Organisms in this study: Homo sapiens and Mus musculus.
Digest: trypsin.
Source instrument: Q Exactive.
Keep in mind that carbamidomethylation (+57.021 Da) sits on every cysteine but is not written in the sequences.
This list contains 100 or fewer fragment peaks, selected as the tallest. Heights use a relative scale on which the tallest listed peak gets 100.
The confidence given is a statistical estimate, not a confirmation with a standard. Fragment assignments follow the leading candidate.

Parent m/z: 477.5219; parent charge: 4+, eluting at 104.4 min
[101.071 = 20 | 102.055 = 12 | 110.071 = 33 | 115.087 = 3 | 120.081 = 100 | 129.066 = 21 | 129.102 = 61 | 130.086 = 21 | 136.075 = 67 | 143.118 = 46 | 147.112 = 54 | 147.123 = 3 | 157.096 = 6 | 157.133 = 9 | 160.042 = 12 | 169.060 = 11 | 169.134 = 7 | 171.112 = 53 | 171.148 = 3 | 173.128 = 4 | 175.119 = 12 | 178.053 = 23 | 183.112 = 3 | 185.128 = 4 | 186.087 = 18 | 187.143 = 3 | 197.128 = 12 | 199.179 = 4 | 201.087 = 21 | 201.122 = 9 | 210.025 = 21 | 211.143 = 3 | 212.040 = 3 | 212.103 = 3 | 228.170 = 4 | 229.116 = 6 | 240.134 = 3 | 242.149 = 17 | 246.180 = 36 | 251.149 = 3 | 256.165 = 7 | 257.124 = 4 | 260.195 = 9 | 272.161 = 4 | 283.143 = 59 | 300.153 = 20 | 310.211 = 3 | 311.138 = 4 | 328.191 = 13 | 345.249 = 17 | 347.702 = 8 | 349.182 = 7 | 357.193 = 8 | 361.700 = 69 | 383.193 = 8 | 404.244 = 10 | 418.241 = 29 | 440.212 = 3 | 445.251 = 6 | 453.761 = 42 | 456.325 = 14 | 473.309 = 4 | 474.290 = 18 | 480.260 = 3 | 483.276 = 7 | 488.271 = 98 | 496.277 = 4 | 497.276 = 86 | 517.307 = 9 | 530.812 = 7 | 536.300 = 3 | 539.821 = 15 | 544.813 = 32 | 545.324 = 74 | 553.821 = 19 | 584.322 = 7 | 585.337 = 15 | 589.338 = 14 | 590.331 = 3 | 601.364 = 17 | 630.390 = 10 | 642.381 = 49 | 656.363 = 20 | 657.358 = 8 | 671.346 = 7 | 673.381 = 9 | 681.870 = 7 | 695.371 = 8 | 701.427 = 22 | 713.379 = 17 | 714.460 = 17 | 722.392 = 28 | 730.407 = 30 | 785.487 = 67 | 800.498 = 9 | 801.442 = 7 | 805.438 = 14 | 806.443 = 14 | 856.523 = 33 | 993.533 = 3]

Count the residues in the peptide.
Peptide length = 19 residues.

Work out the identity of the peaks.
[(147.112, "y1"), (246.180, "y2"), (345.249, "y3"), (173.128, "y3++"), (474.290, "y4"), (545.324, "y5"), (673.381, "y6"), (730.407, "y7"), (801.442, "y8"), (585.337, "b6"), (722.392, "b7"), (361.700, "b7++"), (418.241, "b8++"), (453.761, "b9++"), (993.533, "b10"), (497.276, "b10++"), (553.821, "b11++"), (589.338, "b12++"), (681.870, "b14++"), (129.102, "y1-H2O"), (130.086, "y1-NH3"), (228.170, "y2-H2O"), (656.363, "y6-NH3"), (328.191, "y6-H2O++"), (713.379, "y7-NH3"), (357.193, "y7-NH3++"), (283.143, "b3-NH3"), (445.251, "b9-NH3++"), (488.271, "b10-H2O++"), (544.813, "b11-H2O++"), (129.066, "int. AG"), (157.133, "int. AL-CO"), (183.112, "int. SL-H2O"), (185.128, "int. AL"), (186.087, "int. GQ"), (201.087, "int. AE"), (201.122, "int. SL"), (229.116, "int. EV"), (242.149, "int. LAG"), (251.149, "int. LH"), (257.124, "int. AGQ"), (272.161, "int. IAS"), (300.153, "int. AEV"), (101.071, "immonium Q"), (102.055, "immonium E"), (110.071, "immonium H")]

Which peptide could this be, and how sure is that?
KGNTALHIASLAGQAEVVK, probability 99%

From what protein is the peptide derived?
Ankyrin-2 (ANK2, Q01484, Homo sapiens), residues 96 to 114 (not unique: other genes encoding it, 3).

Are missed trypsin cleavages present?
The peptide has 1, after K1.